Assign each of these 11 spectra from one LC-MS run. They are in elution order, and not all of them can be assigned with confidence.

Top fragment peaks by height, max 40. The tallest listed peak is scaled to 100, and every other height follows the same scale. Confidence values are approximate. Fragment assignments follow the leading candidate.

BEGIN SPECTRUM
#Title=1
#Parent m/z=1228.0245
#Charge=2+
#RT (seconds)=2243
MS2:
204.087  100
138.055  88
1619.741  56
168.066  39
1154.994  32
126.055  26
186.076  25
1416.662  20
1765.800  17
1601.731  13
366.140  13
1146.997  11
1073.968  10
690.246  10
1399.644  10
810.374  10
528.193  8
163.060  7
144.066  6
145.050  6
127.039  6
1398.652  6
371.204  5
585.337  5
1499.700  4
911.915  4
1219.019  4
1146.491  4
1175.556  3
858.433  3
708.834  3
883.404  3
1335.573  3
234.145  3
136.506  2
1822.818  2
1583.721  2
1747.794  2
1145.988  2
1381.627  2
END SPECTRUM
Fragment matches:
* 234.145 = y2
* 371.204 = y3
* 585.337 = y5
* 858.433 = y8
* 138.055 = HexNAc fragment oxonium
* 144.066 = HexNAc fragment oxonium
* 168.066 = HexNAc-2H2O oxonium
* 186.076 = HexNAc-H2O oxonium
* 204.087 = HexNAc oxonium
* 366.140 = HexHexNAc oxonium
* 528.193 = Hex2HexNAc oxonium
* 708.834 = Y0(2+)
* 810.374 = Y1(2+)
* 883.404 = Y1+Fuc(2+)
* 911.915 = Y2(2+)
* 1073.968 = Y4(2+)
* 1154.994 = Y5(2+)
* 1416.662 = Y0
* 1619.741 = Y1
* 1765.800 = Y1+Fuc
* 1822.818 = Y2
Candidate: ESLDN(HexNAc2Hex3Fuc1)GTDTIHSK
Match confidence: good, 90%
Error: +2.6 ppm | Intensity explained: 78%

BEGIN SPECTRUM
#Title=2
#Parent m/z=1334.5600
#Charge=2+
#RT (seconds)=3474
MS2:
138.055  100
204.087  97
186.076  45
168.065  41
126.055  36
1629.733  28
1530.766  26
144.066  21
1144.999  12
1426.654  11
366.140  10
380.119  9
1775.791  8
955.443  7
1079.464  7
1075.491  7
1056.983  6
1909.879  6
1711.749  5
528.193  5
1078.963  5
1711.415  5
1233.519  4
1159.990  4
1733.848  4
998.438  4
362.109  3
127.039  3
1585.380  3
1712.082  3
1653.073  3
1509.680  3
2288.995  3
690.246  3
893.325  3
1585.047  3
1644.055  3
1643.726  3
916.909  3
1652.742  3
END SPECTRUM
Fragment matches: no ion series assigned
Candidate: no reliable match

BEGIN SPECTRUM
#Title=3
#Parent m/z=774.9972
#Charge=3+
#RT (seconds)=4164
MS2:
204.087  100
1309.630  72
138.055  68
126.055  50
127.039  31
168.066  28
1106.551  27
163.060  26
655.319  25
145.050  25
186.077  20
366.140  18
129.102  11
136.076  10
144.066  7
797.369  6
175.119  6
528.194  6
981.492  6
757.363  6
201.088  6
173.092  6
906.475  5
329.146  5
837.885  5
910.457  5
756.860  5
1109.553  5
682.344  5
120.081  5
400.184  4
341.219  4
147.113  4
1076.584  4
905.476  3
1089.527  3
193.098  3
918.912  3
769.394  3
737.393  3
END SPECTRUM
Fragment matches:
* 147.113 = y1
* 906.475 = y8
* 201.088 = b2
* 329.146 = b3
* 400.184 = b4
* 129.102 = y1-H2O
* 173.092 = a2
* 138.055 = HexNAc fragment oxonium
* 144.066 = HexNAc fragment oxonium
* 168.066 = HexNAc-2H2O oxonium
* 186.077 = HexNAc-H2O oxonium
* 204.087 = HexNAc oxonium
* 366.140 = HexHexNAc oxonium
* 528.194 = Hex2HexNAc oxonium
* 655.319 = Y1(2+)
* 756.860 = Y2(2+)
* 837.885 = Y3(2+)
* 918.912 = Y4(2+)
* 1106.551 = Y0
* 1309.630 = Y1
* 120.081 = immonium F
* 757.363 = Y2(2+) isotope
Candidate: AEQALDFAN(HexNAc2Hex5)K
Match confidence: good, 90%
Error: +2.8 ppm | Intensity explained: 69%

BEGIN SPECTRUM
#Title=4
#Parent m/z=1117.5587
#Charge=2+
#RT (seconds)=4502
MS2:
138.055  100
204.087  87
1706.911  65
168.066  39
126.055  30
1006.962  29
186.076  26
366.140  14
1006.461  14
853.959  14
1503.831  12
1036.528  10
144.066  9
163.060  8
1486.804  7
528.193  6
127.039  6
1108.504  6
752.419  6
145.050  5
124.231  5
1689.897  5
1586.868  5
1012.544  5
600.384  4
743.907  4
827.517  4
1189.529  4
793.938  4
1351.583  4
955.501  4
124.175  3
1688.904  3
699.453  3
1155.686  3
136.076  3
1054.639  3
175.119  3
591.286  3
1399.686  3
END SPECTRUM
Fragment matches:
* 600.384 = y5
* 699.453 = y6
* 827.517 = y7
* 1054.639 = y9
* 1155.686 = y10
* 138.055 = HexNAc fragment oxonium
* 144.066 = HexNAc fragment oxonium
* 168.066 = HexNAc-2H2O oxonium
* 186.076 = HexNAc-H2O oxonium
* 204.087 = HexNAc oxonium
* 366.140 = HexHexNAc oxonium
* 528.193 = Hex2HexNAc oxonium
* 752.419 = Y0(2+)
* 853.959 = Y1(2+)
* 955.501 = Y2(2+)
* 1036.528 = Y3(2+)
* 1503.831 = Y0
* 1706.911 = Y1
* 136.076 = immonium Y
Candidate: ANYTNLQVVTRPK with an N-glycan of about 730 Da, composition not settled
Match confidence: good, 90%

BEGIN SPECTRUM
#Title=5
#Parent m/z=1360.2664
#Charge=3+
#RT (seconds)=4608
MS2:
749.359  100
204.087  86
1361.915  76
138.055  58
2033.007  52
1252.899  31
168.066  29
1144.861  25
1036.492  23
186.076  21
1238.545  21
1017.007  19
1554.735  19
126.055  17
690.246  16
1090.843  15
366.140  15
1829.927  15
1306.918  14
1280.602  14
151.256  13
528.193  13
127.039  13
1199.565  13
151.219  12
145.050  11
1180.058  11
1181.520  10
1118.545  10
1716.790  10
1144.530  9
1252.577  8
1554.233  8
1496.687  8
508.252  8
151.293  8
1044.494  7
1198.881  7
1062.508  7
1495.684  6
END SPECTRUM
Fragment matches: no ion series assigned
Candidate: unassigned

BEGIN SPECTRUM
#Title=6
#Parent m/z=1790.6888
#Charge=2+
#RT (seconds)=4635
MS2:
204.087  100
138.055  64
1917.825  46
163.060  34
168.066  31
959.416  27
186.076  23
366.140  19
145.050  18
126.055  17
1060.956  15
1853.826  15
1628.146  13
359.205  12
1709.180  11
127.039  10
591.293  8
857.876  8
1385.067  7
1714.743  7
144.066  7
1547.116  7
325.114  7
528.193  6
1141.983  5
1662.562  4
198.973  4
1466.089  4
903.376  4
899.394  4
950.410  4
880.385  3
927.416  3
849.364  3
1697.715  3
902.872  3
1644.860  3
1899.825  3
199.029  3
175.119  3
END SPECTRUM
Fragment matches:
* 175.119 = y1
* 359.205 = y3
* 591.293 = y5
* 880.385 = y8
* 138.055 = HexNAc fragment oxonium
* 144.066 = HexNAc fragment oxonium
* 168.066 = HexNAc-2H2O oxonium
* 186.076 = HexNAc-H2O oxonium
* 204.087 = HexNAc oxonium
* 366.140 = HexHexNAc oxonium
* 528.193 = Hex2HexNAc oxonium
* 857.876 = Y0(2+)
* 959.416 = Y1(2+)
* 1060.956 = Y2(2+)
* 1141.983 = Y3(2+)
* 1714.743 = Y0
* 1917.825 = Y1
Candidate: IPTDM(ox)FN(HexNAc2Hex9)SSDTMPSR selected as M+1
Match confidence: good, 90%
Intensity explained: 68%

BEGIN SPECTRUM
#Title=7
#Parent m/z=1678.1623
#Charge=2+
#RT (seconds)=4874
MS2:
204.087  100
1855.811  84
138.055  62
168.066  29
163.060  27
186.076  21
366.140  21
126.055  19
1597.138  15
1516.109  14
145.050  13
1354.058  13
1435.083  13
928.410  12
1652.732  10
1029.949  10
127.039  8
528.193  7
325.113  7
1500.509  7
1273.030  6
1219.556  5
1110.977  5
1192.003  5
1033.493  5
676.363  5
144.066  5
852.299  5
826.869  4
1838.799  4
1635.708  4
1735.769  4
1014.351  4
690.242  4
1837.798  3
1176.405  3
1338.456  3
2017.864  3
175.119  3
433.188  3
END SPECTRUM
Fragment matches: no ion series assigned
Candidate: not identified

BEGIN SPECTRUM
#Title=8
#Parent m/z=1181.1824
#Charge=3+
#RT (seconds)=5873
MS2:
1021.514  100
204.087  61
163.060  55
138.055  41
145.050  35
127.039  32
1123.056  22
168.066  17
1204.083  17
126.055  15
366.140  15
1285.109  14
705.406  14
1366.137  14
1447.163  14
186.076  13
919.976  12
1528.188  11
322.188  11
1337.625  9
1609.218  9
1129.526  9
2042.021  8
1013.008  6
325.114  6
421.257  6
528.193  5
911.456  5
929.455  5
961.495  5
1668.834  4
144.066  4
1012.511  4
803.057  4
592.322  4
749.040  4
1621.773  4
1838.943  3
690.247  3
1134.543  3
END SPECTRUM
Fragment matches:
* 1134.543 = y10
* 322.188 = b3
* 421.257 = b4
* 592.322 = b6
* 705.406 = b7
* 138.055 = HexNAc fragment oxonium
* 144.066 = HexNAc fragment oxonium
* 168.066 = HexNAc-2H2O oxonium
* 186.076 = HexNAc-H2O oxonium
* 204.087 = HexNAc oxonium
* 366.140 = HexHexNAc oxonium
* 528.193 = Hex2HexNAc oxonium
* 749.040 = Y2(3+)
* 803.057 = Y3(3+)
* 919.976 = Y0(2+)
* 1021.514 = Y1(2+)
* 1123.056 = Y2(2+)
* 1204.083 = Y3(2+)
* 1285.109 = Y4(2+)
* 1366.137 = Y5(2+)
* 1838.943 = Y0
* 2042.021 = Y1
Candidate: AIHVGNLPFNN(HexNAc2Hex8)GTEVEK
Match confidence: good, 90%
Error: +3.3 ppm | Intensity explained: 63%

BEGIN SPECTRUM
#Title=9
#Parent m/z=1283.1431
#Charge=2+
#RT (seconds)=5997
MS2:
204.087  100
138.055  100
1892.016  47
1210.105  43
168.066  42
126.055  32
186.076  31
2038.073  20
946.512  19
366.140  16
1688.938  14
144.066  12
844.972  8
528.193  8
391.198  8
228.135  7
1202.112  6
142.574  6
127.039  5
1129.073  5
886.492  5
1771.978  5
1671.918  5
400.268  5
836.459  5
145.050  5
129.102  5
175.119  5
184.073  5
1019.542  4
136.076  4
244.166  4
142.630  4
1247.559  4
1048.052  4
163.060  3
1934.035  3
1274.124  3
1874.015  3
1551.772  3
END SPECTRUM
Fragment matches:
* 244.166 = y2
* 400.268 = y3
* 228.135 = b2
* 391.198 = b3
* 129.102 = y1-H2O
* 138.055 = HexNAc fragment oxonium
* 144.066 = HexNAc fragment oxonium
* 168.066 = HexNAc-2H2O oxonium
* 186.076 = HexNAc-H2O oxonium
* 204.087 = HexNAc oxonium
* 366.140 = HexHexNAc oxonium
* 528.193 = Hex2HexNAc oxonium
* 844.972 = Y0(2+)
* 946.512 = Y1(2+)
* 1019.542 = Y1+Fuc(2+)
* 1048.052 = Y2(2+)
* 1129.073 = Y3(2+)
* 1210.105 = Y4(2+)
* 1688.938 = Y0
* 1892.016 = Y1
* 2038.073 = Y1+Fuc
* 136.076 = immonium Y
Candidate: LNYISNQTELLRPK, glycosylated (about 876 Da of glycan, composition uncertain)
Match confidence: good, 90%

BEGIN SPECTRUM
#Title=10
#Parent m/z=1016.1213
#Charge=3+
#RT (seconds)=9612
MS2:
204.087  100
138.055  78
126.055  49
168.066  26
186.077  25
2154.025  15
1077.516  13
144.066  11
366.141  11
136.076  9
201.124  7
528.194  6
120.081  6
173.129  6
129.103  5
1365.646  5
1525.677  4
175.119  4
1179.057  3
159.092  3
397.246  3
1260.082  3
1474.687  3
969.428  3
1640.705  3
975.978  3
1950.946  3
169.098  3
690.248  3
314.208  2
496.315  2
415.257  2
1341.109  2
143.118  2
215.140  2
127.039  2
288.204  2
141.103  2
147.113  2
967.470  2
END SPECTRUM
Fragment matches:
* 175.119 = y1
* 201.124 = b2
* 314.208 = b3
* 415.257 = b4
* 397.246 = b4-H2O
* 496.315 = b5-H2O
* 173.129 = a2
* 138.055 = HexNAc fragment oxonium
* 144.066 = HexNAc fragment oxonium
* 168.066 = HexNAc-2H2O oxonium
* 186.077 = HexNAc-H2O oxonium
* 204.087 = HexNAc oxonium
* 366.141 = HexHexNAc oxonium
* 528.194 = Hex2HexNAc oxonium
* 975.978 = Y0(2+)
* 1077.516 = Y1(2+)
* 1179.057 = Y2(2+)
* 1260.082 = Y3(2+)
* 1341.109 = Y4(2+)
* 1950.946 = Y0
* 2154.025 = Y1
* 215.140 = int. LT
* 120.081 = immonium F
* 159.092 = immonium W
Candidate: TVLTVDC(cam)PWLNFESN(HexNAc3Hex3)R
Match confidence: good, 90%
Error: +4.9 ppm | Intensity explained: 78%

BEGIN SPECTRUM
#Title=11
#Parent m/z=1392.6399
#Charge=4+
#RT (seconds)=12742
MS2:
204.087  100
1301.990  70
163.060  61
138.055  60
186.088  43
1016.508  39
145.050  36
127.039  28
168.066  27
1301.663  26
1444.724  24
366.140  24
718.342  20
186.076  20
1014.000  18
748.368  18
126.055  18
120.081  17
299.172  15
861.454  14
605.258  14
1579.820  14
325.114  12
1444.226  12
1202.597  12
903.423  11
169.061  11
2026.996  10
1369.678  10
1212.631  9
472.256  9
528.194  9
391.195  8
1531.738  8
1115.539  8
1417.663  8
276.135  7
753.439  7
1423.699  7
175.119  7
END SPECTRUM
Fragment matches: no ion series assigned
Candidate: not identified

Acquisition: Source organism: Bombyx mori. The sample: extract: HILIC glycopeptide enrichment, trypsin in-solution digest. Proteins were digested with trypsin. Instrument = Q Exactive HF; fragmentation = HCD.